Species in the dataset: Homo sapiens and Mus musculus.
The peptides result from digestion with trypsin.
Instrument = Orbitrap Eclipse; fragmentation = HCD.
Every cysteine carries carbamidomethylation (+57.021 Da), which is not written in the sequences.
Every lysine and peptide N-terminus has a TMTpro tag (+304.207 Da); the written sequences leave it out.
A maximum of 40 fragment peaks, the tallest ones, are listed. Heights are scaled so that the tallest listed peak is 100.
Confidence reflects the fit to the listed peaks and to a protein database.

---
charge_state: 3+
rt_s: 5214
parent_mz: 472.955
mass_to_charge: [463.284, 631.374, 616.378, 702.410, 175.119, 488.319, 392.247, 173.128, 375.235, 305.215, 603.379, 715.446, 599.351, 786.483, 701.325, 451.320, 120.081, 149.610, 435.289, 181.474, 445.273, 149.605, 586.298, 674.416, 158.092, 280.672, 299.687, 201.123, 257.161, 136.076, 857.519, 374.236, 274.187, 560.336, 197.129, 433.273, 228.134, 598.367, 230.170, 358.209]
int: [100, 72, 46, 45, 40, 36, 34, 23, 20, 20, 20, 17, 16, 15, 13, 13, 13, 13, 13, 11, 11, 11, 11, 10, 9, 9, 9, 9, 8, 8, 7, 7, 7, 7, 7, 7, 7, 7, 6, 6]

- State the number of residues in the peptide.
  Residue count: 11.

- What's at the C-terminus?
  Arginine, i.e. R.

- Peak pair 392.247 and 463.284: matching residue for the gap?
  A gap of 71.037 fits alanine (A), residue mass 71.037.

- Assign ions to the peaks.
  [(158.092, "y1-NH3"), (173.128, "int(TV-CO)"), (175.119, "y1"), (201.123, "int(TV)"), (228.134, "int(VQ)"), (257.161, "y2-NH3"), (274.187, "y2"), (299.687, "y5-H2O++"), (305.215, "whole tag"), (358.209, "y3-NH3"), (375.235, "y3"), (392.247, "b1"), (435.289, "a2"), (445.273, "b2-H2O"), (463.284, "b2"), (488.319, "y4"), (560.336, "b3"), (598.367, "y5-H2O"), (599.351, "y5-NH3"), (603.379, "a4"), (616.378, "y5"), (631.374, "b4"), (674.416, "a5"), (702.410, "b5"), (715.446, "y6"), (786.483, "y7"), (857.519, "y8")]

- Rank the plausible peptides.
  {"SAPAAVQLTVR": 0.99}

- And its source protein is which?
  Pyruvate dehydrogenase E1 component subunit beta, mitochondrial (Pdhb, Q9D051, Mus musculus), residues 26 to 36.

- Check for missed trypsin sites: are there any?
  None.

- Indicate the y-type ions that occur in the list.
  y1, y2, y3, y4, y5, y6, y7 and y8.

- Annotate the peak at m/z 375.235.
  m/z 375.235 represents y3, namely the last 3 residues (TVR), charge 1+.